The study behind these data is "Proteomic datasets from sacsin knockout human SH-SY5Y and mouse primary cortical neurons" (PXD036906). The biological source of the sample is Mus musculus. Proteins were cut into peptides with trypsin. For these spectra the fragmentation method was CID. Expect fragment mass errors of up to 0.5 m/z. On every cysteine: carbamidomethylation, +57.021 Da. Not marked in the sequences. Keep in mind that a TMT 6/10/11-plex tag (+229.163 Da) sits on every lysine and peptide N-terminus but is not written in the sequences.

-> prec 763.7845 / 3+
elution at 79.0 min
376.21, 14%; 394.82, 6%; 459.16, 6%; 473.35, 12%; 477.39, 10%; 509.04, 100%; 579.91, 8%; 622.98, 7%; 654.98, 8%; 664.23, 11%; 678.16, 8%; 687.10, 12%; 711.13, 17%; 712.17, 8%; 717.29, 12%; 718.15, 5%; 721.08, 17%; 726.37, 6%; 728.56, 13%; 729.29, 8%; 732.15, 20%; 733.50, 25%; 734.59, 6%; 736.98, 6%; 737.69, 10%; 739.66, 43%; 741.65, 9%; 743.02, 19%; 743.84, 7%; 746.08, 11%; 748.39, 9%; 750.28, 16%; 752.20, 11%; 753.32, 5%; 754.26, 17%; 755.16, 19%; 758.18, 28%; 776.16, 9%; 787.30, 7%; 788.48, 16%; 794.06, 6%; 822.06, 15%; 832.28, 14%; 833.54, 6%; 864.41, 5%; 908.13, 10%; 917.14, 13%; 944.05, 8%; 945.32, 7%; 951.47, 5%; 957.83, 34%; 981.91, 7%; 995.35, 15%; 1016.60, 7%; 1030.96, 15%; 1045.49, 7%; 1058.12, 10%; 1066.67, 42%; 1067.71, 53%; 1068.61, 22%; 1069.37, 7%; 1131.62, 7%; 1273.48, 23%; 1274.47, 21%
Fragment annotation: 376.21 is y1+; 459.16 is b8++; 473.35 is y4++; 509.04 is y5++; 579.91 is b10++; 622.98 is y7++; 687.10 is y8++; 717.29 is b6+; 718.15 is b6+ isotope; 729.29 is b13++; 733.50 is y2+; 734.59 is y2+ isotope; 788.48 is b7+; 832.28 is y3+; 908.13 is y13++; 951.47 is y14++; 957.83 is b15++; 995.35 is y15++; 1016.60 is y5+; 1045.49 is b9+; 1131.62 is y6+; 1273.48 is b11+; 1274.47 is b11+ isotope
Leading candidate: ASSGGQAEQLDALVKK
Posterior probability: 99%
Formula: C91[13C]12H176N23[15N]3O31 | Calculated mass: 2288.3308 Da | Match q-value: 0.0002 | Source protein: Glutaredoxin-related protein 5, mitochondrial (Glrx5, Q80Y14) | Location: 32-47 | Protein's organism: Mus musculus